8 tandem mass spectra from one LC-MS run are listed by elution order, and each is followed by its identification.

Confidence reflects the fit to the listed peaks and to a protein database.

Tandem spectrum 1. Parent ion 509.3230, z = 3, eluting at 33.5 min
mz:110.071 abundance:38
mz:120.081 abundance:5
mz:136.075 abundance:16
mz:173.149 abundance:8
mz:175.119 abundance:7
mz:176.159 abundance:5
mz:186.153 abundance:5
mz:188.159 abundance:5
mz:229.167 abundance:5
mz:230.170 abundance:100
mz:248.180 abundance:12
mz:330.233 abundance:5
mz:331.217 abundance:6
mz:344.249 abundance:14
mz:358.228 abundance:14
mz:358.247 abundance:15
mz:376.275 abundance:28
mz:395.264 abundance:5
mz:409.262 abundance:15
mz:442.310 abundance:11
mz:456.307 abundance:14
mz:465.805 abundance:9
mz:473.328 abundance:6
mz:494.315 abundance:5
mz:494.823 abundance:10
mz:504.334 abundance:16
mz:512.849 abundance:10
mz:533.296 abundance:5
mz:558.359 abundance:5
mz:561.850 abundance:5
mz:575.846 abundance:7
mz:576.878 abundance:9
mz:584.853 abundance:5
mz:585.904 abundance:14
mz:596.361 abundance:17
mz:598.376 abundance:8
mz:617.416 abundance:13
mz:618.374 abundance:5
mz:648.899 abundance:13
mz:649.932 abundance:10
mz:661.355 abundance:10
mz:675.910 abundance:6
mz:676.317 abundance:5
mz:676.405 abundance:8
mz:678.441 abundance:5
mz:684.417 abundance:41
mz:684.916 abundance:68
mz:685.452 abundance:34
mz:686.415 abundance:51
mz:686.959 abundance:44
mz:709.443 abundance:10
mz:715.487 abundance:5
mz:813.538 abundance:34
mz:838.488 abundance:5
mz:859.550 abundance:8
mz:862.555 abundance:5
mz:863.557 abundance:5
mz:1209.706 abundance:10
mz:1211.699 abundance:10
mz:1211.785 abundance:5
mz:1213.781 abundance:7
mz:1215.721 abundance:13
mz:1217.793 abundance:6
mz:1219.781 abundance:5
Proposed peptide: [+229.1629]-TK[+229.1629]ELGYK[+229.1629]
How sure: fairly confident
Runners-up: none in contention
Modifications: a TMT 6/10/11-plex tag on the N-terminus, a TMT 6/10/11-plex tag on K2 and a TMT 6/10/11-plex tag on K7
Mass error: -0.8 ppm
Backbone bonds with an ion: 6 of 6
Neutral mass: 1524.947 Da
Peaks accounted for: 136.075 = Y immonium | 230.170 = whole tag | 331.217 = b1 | 376.275 = y1 | 409.262 = b3^2 | 465.805 = b4^2 | 494.315 = b5^2 | 575.846 = b6^2 | 596.361 = y3 | 598.376 = y6^2 | 709.443 = y4 | 838.488 = y5

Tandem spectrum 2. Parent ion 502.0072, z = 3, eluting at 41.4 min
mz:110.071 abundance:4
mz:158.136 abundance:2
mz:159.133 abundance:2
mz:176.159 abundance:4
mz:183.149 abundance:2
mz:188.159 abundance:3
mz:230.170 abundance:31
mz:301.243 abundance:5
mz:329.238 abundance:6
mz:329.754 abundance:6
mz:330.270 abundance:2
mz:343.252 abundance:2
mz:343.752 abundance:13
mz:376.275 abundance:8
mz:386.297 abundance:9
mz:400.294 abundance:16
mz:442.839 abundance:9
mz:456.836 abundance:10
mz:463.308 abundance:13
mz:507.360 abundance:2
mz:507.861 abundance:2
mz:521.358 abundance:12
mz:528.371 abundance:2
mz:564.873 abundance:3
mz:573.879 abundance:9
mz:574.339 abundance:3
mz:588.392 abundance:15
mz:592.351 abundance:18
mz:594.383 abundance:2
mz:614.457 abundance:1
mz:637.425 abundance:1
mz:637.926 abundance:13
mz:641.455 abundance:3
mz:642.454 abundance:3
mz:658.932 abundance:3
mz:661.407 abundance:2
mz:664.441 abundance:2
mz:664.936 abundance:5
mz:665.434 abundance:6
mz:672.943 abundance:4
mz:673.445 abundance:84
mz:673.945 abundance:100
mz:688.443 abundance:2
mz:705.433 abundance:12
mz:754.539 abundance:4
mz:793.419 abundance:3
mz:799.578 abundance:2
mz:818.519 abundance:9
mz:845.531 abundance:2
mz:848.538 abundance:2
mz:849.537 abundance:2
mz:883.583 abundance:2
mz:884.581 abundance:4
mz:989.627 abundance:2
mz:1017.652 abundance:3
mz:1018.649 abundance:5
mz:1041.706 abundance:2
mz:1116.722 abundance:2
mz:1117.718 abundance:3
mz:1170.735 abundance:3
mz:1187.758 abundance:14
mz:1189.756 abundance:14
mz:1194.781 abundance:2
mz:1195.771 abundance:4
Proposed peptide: [+229.1629]-VK[+229.1629]LIESK[+229.1629]
How sure: confident
Runners-up: none in contention
Modifications: a TMT 6/10/11-plex tag on the N-terminus, a TMT 6/10/11-plex tag on K2 and a TMT 6/10/11-plex tag on K7
Mass error: -0.5 ppm
Backbone bonds with an ion: 6 of 6
Neutral mass: 1503.000 Da
Peaks accounted for: 230.170 = whole tag | 301.243 = a1 | 329.238 = b1 | 343.752 = b2^2 | 376.275 = y1 | 400.294 = b3^2 | 456.836 = b4^2 | 463.308 = y2 | 521.358 = b5^2 | 564.873 = b6^2 | 574.339 = y3-H2O | 588.392 = y6^2 | 592.351 = y3 | 705.433 = y4 | 799.578 = b3 | 818.519 = y5 | 1041.706 = b5

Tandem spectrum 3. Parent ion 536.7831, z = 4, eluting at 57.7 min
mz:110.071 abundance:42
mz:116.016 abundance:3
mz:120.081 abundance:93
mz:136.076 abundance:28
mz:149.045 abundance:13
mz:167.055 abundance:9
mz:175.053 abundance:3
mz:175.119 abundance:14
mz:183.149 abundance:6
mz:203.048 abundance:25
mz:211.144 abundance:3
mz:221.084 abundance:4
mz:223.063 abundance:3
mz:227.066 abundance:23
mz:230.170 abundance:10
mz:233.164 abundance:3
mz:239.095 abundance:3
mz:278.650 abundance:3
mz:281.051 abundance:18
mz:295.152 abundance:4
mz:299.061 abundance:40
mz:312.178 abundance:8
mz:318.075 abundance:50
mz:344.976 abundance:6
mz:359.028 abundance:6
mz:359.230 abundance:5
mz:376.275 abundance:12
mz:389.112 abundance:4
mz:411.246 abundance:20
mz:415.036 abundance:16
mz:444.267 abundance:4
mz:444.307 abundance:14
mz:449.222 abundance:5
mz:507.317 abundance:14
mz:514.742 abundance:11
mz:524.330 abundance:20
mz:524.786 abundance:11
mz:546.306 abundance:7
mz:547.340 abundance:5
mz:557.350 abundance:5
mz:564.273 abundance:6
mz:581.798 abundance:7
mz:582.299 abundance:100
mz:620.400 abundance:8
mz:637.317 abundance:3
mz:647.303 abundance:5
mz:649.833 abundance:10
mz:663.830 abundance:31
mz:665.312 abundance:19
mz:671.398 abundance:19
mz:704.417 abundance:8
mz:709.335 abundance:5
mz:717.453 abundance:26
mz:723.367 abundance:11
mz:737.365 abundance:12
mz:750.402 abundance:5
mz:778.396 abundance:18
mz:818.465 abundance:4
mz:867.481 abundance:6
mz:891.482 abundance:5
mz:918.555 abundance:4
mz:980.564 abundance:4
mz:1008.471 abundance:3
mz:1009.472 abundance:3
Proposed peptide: [+229.1629]-K[+229.1629]WC[+57.0215]DDYFFIVHR
How sure: confident
Runners-up: none in contention
Modifications: a TMT 6/10/11-plex tag on the N-terminus, a TMT 6/10/11-plex tag on K1 and carbamidomethylation on C3
Mass error: -2.1 ppm
Backbone bonds with an ion: 8 of 11
Species: Mus musculus
Neutral mass: 2143.103 Da
Peaks accounted for: 110.071 = H immonium | 120.081 = F immonium | 136.076 = Y immonium | 175.119 = y1 | 230.170 = whole tag | 295.152 = y2-NH3 | 312.178 = y2 | 411.246 = y3 | 524.330 = y4 | 524.786 = b4^2 | 582.299 = b5^2 | 663.830 = b6^2 | 671.398 = y5 | 737.365 = b7^2 | 818.465 = y6

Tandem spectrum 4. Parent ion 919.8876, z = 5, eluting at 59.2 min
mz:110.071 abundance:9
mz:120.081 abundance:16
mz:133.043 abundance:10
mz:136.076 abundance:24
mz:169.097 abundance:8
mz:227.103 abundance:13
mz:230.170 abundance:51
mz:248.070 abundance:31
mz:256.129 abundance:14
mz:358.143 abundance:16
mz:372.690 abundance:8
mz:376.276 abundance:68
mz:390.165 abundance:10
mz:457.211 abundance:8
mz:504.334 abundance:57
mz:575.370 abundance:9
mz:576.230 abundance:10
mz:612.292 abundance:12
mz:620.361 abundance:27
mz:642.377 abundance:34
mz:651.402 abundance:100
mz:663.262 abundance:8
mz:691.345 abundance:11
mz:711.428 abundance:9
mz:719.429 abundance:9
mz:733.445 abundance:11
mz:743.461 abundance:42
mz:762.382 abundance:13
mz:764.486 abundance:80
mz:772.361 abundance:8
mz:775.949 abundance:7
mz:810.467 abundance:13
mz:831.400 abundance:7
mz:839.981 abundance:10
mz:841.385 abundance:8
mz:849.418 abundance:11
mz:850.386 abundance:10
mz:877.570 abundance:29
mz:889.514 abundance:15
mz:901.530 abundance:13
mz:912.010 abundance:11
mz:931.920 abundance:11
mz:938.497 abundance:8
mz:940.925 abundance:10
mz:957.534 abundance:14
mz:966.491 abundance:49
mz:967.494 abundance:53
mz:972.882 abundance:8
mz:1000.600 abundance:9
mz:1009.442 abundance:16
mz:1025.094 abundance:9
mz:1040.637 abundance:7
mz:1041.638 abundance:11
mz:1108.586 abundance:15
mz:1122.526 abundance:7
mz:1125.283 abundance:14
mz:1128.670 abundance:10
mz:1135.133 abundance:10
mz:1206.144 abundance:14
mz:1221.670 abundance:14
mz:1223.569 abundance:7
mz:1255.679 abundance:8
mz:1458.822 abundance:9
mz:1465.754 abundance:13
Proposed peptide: [+229.1629]-DTASSASC[+57.0215]LTPEMVPEVHAISK[+229.1629]DPLHYSIVSAPAAQK[+229.1629]
How sure: fairly confident
Runners-up: none in contention
Modifications: a TMT 6/10/11-plex tag on the N-terminus, carbamidomethylation on C8, a TMT 6/10/11-plex tag on K22 and a TMT 6/10/11-plex tag on K37
Mass error: -0.1 ppm
Backbone bonds with an ion: 13 of 36
Species: Mus musculus
Neutral mass: 4594.402 Da
Peaks accounted for: 110.071 = H immonium | 133.043 = C(cam) immonium | 136.076 = Y immonium | 230.170 = whole tag | 256.129 = internal SAP | 358.143 = internal PEM | 376.276 = y1 | 457.211 = internal PEMV | 504.334 = y2 | 575.370 = y3 | 691.345 = b5 | 743.461 = y5 | 762.382 = b6 | 831.400 = b7-H2O | 849.418 = b7 | 901.530 = y7 | 972.882 = y23^3 | 1000.600 = y8 | 1009.442 = b8 | 1122.526 = b9 | 1223.569 = b10 | 1458.822 = y23^2

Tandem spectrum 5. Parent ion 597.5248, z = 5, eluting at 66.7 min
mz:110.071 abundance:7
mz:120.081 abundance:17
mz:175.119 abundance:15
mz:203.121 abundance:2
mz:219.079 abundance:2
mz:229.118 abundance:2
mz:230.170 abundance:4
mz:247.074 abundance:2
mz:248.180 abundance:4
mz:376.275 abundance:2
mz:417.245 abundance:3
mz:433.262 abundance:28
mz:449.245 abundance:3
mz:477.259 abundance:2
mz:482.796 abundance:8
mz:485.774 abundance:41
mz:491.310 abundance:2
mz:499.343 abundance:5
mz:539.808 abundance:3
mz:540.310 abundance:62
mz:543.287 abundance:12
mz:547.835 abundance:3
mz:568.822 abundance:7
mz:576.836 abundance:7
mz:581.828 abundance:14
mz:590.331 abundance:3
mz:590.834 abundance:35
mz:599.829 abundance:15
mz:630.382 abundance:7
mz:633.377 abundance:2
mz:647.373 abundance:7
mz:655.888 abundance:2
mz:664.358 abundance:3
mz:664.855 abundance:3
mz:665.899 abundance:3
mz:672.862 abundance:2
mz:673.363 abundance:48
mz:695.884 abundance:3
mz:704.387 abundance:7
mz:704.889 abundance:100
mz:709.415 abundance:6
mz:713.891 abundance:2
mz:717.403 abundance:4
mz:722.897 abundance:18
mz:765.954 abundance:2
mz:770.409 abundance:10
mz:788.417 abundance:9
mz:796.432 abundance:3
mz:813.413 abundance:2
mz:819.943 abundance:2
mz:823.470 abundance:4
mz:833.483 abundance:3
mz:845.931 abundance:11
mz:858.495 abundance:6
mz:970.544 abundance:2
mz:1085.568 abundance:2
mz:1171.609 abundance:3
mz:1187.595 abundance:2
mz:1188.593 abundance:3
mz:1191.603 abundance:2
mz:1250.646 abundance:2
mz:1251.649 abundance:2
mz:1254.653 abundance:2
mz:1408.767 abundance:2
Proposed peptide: [+229.1629]-K[+229.1629]YDVDTLDMVFLDHWK[+229.1629]DR
How sure: confident
Runners-up: none in contention
Modifications: a TMT 6/10/11-plex tag on the N-terminus, a TMT 6/10/11-plex tag on K1 and a TMT 6/10/11-plex tag on K16
Mass error: -0.2 ppm
Backbone bonds with an ion: 13 of 17
Species: Mus musculus
Neutral mass: 2982.588 Da
Peaks accounted for: 110.071 = H immonium | 120.081 = F immonium | 175.119 = y1 | 219.079 = internal DM-CO | 229.118 = internal LD | 230.170 = whole tag | 247.074 = internal DM | 417.245 = y4^2 | 433.262 = b3^2 | 449.245 = y8^3 | 477.259 = y5-NH3^2 | 482.796 = b4^2 | 485.774 = y5^2 | 540.310 = b5^2 | 543.287 = y6^2 | 581.828 = b6-H2O^2 | 590.834 = b6^2 | 599.829 = y7^2 | 630.382 = y3-NH3 | 647.373 = b7^2 | 664.358 = y8-H2O^2 | 664.855 = y8-NH3^2 | 673.363 = y8^2 | 695.884 = b8-H2O^2 | 704.889 = b8^2 | 713.891 = y9-H2O^2 | 722.897 = y9^2 | 770.409 = b9^2 | 788.417 = y10^2 | 796.432 = internal DHWK[+229.1629] | 819.943 = b10^2 | 833.483 = y4 | 845.931 = y11^2 | 970.544 = y5 | 1085.568 = y6 | 1408.767 = b8

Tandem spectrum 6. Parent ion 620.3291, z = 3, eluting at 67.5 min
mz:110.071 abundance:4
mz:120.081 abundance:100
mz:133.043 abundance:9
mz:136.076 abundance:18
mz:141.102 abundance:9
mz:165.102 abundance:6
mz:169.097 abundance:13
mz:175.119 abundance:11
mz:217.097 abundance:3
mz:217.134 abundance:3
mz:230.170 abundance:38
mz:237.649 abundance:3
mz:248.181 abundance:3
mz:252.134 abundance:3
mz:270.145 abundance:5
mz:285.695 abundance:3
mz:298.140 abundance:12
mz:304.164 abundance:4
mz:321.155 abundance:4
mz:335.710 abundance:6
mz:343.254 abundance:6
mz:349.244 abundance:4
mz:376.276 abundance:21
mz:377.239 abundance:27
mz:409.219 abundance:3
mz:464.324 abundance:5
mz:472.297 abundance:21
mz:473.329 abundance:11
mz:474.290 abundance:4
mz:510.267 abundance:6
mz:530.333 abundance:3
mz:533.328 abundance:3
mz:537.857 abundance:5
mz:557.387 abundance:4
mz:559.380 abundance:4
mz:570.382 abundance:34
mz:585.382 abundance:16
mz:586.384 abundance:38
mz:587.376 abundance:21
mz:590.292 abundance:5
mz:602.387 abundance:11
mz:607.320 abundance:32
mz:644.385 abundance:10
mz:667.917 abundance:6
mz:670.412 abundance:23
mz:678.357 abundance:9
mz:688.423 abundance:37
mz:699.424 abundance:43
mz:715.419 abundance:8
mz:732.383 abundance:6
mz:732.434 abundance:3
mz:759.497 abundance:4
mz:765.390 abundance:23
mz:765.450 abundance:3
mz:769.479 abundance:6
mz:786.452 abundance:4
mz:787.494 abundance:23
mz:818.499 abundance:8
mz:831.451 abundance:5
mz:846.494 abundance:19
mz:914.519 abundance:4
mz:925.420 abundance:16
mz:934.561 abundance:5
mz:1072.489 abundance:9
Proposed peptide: [+229.1629]-FPITVFC[+57.0215]SAPTAYR
How sure: confident
Runners-up: none in contention
Modifications: a TMT 6/10/11-plex tag on the N-terminus and carbamidomethylation on C7
Mass error: +0.2 ppm
Backbone bonds with an ion: 12 of 13
Species: Mus musculus
Neutral mass: 1857.965 Da
Peaks accounted for: 120.081 = F immonium | 133.043 = C(cam) immonium | 136.076 = Y immonium | 141.102 = internal AP-CO | 169.097 = internal AP | 175.119 = y1 | 230.170 = whole tag | 252.134 = internal APT-H2O | 270.145 = internal APT | 304.164 = y5^2 | 321.155 = y2-NH3 | 349.244 = a1 | 377.239 = b1 | 409.219 = y3 | 474.290 = b2 | 510.267 = y4 | 559.380 = a3 | 587.376 = b3 | 590.292 = y5-NH3 | 607.320 = y5 | 670.412 = b4-H2O | 678.357 = y6 | 688.423 = b4 | 759.497 = a5 | 765.390 = y7 | 769.479 = b5-H2O | 787.494 = b5 | 925.420 = y8 | 934.561 = b6 | 1072.489 = y9
Apparently also in the isolation window: [+229.1629]-IEINFPAEYPFK[+229.1629]PPK[+229.1629], charge 4, m/z 620.12; its peaks: 376.276 = y1 | 472.297 = b2 | 473.329 = y2 | 570.382 = y3 | 585.382 = b3 | 699.424 = b4 | 846.494 = b5

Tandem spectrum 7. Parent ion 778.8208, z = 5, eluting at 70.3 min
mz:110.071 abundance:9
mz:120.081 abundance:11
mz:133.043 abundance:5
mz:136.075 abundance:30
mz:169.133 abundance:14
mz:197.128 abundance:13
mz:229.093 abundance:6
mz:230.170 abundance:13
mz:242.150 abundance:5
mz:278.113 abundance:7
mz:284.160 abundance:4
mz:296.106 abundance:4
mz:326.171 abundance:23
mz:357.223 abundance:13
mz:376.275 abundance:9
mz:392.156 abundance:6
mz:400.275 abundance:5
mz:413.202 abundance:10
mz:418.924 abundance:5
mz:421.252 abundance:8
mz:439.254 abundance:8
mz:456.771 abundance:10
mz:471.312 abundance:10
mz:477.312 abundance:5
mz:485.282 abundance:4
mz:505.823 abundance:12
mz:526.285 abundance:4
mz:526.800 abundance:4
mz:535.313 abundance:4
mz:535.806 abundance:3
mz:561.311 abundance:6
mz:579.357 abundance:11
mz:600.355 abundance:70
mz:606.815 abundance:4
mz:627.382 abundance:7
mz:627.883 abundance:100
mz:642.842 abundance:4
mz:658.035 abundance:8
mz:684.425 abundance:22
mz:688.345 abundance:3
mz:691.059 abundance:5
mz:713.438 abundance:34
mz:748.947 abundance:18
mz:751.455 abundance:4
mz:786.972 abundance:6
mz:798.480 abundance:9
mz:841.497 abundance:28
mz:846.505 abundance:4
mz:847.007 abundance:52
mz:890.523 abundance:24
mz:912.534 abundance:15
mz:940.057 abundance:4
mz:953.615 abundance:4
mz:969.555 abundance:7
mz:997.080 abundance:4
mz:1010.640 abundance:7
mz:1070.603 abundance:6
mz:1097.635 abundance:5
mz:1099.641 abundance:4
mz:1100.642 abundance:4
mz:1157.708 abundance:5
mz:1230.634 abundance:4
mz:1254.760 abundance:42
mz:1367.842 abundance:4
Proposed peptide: [+229.1629]-VAAELQAGTC[+57.0215]YINNYNVSPVELPFGGYK[+229.1629]K[+229.1629]
How sure: confident
Runners-up: none in contention
Modifications: a TMT 6/10/11-plex tag on the N-terminus, carbamidomethylation on C10, a TMT 6/10/11-plex tag on K28 and a TMT 6/10/11-plex tag on K29
Mass error: -0.4 ppm
Backbone bonds with an ion: 21 of 28
Species: Mus musculus
Neutral mass: 3889.068 Da
Peaks accounted for: 120.081 = F immonium | 133.043 = C(cam) immonium | 136.075 = Y immonium | 169.133 = internal PV-CO | 197.128 = internal PV | 229.093 = internal NN | 230.170 = whole tag | 242.150 = internal LQ | 278.113 = internal NY | 284.160 = internal VSP | 326.171 = internal PVE | 376.275 = y1 | 392.156 = internal NNY | 400.275 = b2 | 413.202 = internal SPVE | 418.924 = y7^3 | 439.254 = internal PVEL | 471.312 = b3 | 477.312 = y4^2 | 505.823 = y5^2 | 579.357 = y6^2 | 600.355 = b4 | 627.883 = y7^2 | 684.425 = y8^2 | 713.438 = b5 | 748.947 = y9^2 | 798.480 = y10^2 | 841.497 = b6 | 847.007 = y11^2 | 890.523 = y12^2 | 912.534 = b7 | 940.057 = y13^2 | 953.615 = y4 | 969.555 = b8 | 997.080 = y14^2 | 1010.640 = y5 | 1070.603 = b9 | 1157.708 = y6 | 1230.634 = b10 | 1254.760 = y7 | 1367.842 = y8

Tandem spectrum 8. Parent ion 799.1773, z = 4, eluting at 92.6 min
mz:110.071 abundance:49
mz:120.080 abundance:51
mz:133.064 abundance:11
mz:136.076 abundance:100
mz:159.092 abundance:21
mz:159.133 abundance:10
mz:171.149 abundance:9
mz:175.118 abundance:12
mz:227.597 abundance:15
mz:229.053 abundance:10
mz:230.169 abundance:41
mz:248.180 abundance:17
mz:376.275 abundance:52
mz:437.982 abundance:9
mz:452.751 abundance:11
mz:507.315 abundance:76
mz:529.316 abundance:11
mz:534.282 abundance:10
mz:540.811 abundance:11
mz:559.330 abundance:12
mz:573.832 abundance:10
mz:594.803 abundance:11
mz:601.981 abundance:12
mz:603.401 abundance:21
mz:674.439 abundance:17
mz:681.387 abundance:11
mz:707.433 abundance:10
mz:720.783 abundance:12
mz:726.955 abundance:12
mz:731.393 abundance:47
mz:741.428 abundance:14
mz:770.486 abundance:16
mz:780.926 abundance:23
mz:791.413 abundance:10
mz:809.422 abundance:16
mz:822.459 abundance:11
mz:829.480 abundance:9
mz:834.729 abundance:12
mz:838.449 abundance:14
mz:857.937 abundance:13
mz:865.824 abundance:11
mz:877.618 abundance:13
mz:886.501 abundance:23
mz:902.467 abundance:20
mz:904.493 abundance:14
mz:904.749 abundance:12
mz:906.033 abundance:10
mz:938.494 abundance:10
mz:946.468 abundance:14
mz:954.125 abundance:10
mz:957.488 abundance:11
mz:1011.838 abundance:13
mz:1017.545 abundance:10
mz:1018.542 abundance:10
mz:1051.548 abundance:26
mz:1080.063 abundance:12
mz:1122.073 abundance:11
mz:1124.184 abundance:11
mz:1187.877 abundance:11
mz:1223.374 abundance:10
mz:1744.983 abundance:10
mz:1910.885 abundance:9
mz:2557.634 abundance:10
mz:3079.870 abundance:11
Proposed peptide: [+229.1629]-LADQDSSIEIFQHISLMTLDTVMK[+229.1629]
How sure: fairly confident
Runners-up: none in contention
Modifications: a TMT 6/10/11-plex tag on the N-terminus and a TMT 6/10/11-plex tag on K24
Mass error: -0.5 ppm
Backbone bonds with an ion: 7 of 23
Species: Mus musculus
Neutral mass: 3192.680 Da
Peaks accounted for: 110.071 = H immonium | 120.080 = F immonium | 230.169 = whole tag | 376.275 = y1 | 507.315 = y2 | 529.316 = b3 | 707.433 = y4 | 822.459 = y5 | 938.494 = y14-NH3^2 | 946.468 = b7 | 957.488 = b15^2

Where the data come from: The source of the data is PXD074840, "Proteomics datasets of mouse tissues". Sample species: Mus musculus. Tissue lysis in RIPA, acetone precipitation, trypsin digestion, TMT11plex labelling, ZIC-HILIC glycopeptide enrichment; Vanquish Neo nanoLC, Orbitrap Exploris 240, DDA stepped HCD. Recorded for this sample: strain: C57BL/6N; sex: male and female mixed in TMT set. Proteins were subjected to digestion with trypsin. Fragmentation: HCD; instrument: Orbitrap Exploris 240.